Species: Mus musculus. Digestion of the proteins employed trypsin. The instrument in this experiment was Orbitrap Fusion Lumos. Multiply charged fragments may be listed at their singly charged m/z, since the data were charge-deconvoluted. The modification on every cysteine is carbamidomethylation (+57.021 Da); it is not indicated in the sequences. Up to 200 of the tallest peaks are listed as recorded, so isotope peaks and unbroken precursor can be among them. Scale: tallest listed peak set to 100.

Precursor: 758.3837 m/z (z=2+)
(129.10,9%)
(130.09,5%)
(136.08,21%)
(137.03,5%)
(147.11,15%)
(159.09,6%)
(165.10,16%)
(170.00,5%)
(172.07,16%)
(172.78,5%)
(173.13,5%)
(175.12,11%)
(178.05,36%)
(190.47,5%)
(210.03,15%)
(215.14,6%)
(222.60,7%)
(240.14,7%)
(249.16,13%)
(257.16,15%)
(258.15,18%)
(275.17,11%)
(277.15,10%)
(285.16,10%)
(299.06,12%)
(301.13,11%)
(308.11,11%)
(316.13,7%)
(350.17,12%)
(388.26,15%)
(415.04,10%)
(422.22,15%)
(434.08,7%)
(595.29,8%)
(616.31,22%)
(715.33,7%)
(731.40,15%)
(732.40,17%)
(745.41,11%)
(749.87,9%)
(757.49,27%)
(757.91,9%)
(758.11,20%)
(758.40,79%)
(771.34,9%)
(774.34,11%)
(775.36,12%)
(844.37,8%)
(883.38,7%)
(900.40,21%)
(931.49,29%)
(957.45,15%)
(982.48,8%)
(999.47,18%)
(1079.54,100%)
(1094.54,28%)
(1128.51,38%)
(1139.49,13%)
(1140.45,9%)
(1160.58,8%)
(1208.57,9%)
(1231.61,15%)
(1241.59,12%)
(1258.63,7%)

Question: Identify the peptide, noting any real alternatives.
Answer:
1. NGIHYWEVELQK (confidence 99%)

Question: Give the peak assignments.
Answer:
y1 147.11
y2 275.17
y3 388.26
y6 745.41
y7 931.49
y8 1094.54
y9 1231.61
y9^2 616.31
b2 172.07
b3 285.16
b4 422.22
b6 771.34
b7 900.40
b8 999.47
b9 1128.51
b10 1241.59
y1-H2O 129.10
y1-NH3 130.09
y2-NH3 258.15
b7-NH3 883.38
a3 257.16
p-NH3^2 749.87
internal HY 301.13
internal WE 316.13
Imm-Y 136.08
Imm-W 159.09

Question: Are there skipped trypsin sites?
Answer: Zero.